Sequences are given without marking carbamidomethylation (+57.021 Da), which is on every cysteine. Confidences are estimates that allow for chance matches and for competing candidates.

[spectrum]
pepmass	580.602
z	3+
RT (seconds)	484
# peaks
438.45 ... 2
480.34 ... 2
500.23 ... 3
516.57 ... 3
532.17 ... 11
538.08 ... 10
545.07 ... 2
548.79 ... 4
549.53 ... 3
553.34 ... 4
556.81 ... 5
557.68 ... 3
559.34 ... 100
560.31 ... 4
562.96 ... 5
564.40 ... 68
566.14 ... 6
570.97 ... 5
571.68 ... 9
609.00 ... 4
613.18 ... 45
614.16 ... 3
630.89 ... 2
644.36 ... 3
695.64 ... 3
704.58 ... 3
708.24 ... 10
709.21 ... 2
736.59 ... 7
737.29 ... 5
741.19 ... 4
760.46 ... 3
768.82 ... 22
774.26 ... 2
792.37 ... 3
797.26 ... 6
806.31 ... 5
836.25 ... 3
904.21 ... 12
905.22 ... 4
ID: RHM[Oxidation]GDAGYKVEM[Oxidation]EGK (prob. 99%)
Mods: oxidation on M3 and oxidation on M12
Matched intensity: 51%
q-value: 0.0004
Source protein: Chaperone protein DnaK (dnaK, A0A2T5ILN3)
Protein's organism: Trichococcus patagoniensis
Neutral mass: 1738.784 Da
Order not fixed by the main ion series: H2-D5, A6-G7, E11-E13
Assignments: 500.23 (y8++); 532.17 (b14+++); 564.40 (y10++); 566.14 (b10++); 613.18 (b5); 614.16 (b5 iso1); 708.24 (y6); 709.21 (y6 iso1); 741.19 (b7); 768.82 (b13++); 792.37 (y14++); 797.26 (b14++); 836.25 (y7); 904.21 (b8); 905.22 (b8 iso1)

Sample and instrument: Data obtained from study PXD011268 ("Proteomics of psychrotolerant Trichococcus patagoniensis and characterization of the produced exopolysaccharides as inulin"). The sample is from Trichococcus patagoniensis. Experimental condition: strain: DSM 18806T; material: cells; treatment: growth at 0 °C; extract: French press lysate, in-gel tryptic digest; fraction: gel slice b. The digesting enzyme was trypsin. The peptide ions were fragmented by CID; the mass spectrometer was LTQ Orbitrap. Fragments were measured at unit resolution, so match them within 0.5 m/z.